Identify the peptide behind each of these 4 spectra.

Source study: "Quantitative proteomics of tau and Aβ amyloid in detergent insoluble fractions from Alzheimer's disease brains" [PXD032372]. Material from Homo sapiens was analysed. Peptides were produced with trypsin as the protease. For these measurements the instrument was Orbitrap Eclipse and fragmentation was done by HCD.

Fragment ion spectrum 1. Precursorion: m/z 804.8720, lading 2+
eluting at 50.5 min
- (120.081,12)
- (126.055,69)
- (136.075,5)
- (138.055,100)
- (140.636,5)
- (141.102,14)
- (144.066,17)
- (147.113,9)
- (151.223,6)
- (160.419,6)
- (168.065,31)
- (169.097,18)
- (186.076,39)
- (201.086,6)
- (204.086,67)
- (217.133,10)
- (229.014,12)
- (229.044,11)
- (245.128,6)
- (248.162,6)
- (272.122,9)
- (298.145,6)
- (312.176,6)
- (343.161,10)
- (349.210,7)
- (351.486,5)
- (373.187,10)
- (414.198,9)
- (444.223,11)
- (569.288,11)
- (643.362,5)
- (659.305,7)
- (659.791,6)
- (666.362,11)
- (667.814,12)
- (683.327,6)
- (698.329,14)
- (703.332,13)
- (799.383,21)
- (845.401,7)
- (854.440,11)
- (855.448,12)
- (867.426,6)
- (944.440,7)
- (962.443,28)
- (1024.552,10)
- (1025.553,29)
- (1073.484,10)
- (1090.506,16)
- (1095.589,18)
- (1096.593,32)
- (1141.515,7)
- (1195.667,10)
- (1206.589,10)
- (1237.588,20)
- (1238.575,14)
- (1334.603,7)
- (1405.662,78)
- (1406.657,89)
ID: APFQYTEGYTTK with O-linked sugar of composition HexNAc1 (+203.079 Da); the site is not settled
Conf.: 90%
Runners-up: none close
Neutral mass: 1607.729 Da
Fragment assignments: 138.055: ox HexNAc fragment; 1406.657: Y0 iso1; 1405.662: Y0; 204.086: ox HexNAc; 186.076: ox HexNAc-H2O; 168.065: ox HexNAc-2H2O; 962.443: y8; 799.383: y7; 1237.588: y10; 169.097: b2; 144.066: ox HexNAc fragment; 1090.506: y9; 698.329: y6; 141.102: a2; 703.332: Y0 2+; 667.814: y11 2+; 120.081: immonium F; 569.288: y5; 444.223: b4; 1073.484: y9-NH3; 373.187: int PFQ; 217.133: int PF-CO; 147.113: y1; 659.305: y11-NH3 2+; 944.440: y8-H2O; 349.210: y3; 1334.603: y11; 245.128: int PF; 248.162: y2; 136.075: immonium Y

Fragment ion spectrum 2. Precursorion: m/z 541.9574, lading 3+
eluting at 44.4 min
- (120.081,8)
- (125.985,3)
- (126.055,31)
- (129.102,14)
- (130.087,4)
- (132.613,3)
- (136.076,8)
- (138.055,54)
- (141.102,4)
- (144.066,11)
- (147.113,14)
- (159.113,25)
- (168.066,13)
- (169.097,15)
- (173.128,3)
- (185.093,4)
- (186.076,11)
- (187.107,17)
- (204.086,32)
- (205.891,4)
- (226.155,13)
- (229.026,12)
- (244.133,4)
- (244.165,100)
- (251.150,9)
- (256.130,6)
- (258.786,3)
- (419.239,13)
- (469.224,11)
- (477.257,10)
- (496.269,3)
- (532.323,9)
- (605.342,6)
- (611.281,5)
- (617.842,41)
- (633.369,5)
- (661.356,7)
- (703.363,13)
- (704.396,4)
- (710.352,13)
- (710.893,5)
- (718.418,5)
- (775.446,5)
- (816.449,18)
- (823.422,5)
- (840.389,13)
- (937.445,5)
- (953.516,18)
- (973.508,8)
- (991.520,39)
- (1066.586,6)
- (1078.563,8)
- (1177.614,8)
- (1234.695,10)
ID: VSPAIHITAATDPK + O-linked sugar of composition HexNAc1 (+203.079 Da) (site open)
Conf.: 90%
Runners-up: none close
Neutral mass: 1622.850 Da
Fragment assignments: 244.165: y2; 138.055: ox HexNAc fragment; 617.842: y12 2+; 204.086: ox HexNAc; 159.113: a2; 816.449: y8; 953.516: y9; 187.107: b2; 169.097: b2-H2O; 129.102: y1-H2O; 147.113: y1; 703.363: y7; 168.066: ox HexNAc-2H2O; 226.155: y2-H2O; 419.239: int PAIH; 186.076: ox HexNAc-H2O; 144.066: ox HexNAc fragment; 1234.695: y12; 477.257: y9 2+; 532.323: int PAIHI; 251.150: int IH; 1177.614: b12; 661.356: y13 2+; 256.130: int SPA; 605.342: b6; 1066.586: y10; 633.369: int PAIHIT; 718.418: b7; 710.893: Y0 2+; 185.093: int SP; 130.087: y1-NH3

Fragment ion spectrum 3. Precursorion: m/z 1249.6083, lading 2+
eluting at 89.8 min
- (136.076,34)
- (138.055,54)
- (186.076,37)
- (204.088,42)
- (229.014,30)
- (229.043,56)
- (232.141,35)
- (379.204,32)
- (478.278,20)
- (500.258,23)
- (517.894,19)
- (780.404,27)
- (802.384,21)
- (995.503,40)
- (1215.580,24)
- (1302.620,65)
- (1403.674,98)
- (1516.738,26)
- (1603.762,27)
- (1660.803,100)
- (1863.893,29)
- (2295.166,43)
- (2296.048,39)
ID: LSFTSVGSITSGYSQSSQVFGR and O-linked sugar of composition HexNAc1 (+203.079 Da), position not fixed by the fragments
Conf.: 90%
Runners-up: none close
Neutral mass: 2497.202 Da
Fragment assignments: 1660.803: y16; 1403.674: y13; 1302.620: y12; 138.055: ox HexNAc fragment; 2295.166: Y0; 204.088: ox HexNAc; 995.503: y9; 186.076: ox HexNAc-H2O; 232.141: y2; 136.076: immonium Y; 379.204: y3; 1603.762: y15; 780.404: y7; 1516.738: y14; 1215.580: y11; 802.384: y15 2+; 478.278: y4

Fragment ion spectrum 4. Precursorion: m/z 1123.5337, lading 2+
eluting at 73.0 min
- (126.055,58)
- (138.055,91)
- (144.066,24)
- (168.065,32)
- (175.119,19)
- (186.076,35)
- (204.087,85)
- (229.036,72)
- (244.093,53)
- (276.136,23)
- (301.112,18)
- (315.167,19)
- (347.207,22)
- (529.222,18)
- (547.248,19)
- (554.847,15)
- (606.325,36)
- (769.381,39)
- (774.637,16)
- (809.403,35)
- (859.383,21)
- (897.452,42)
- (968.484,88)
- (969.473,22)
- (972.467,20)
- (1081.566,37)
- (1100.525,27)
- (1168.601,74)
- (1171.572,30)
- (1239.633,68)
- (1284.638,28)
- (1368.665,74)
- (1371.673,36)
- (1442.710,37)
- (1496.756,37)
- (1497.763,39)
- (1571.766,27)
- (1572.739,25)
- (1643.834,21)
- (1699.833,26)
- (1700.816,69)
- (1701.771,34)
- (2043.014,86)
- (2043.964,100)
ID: GDAVGFQEASLAQYSATTAR with O-linked sugar of composition HexNAc1 (+203.079 Da) (unlocalised)
Conf.: 90%
Runners-up: none close
Neutral mass: 2245.053 Da
Fragment assignments: 138.055: ox HexNAc fragment; 968.484: y9; 2043.014: Y0; 204.087: ox HexNAc; 1368.665: y13; 1168.601: y11; 1700.816: y16; 1239.633: y12; 244.093: b3; 897.452: y8; 1497.763: y14 iso1; 769.381: y7; 1081.566: y10; 1496.756: y14; 606.325: y6; 186.076: ox HexNAc-H2O; 168.065: ox HexNAc-2H2O; 144.066: ox HexNAc fragment; 276.136: int FQ; 347.207: y3; 1643.834: y15; 547.248: b6; 175.119: y1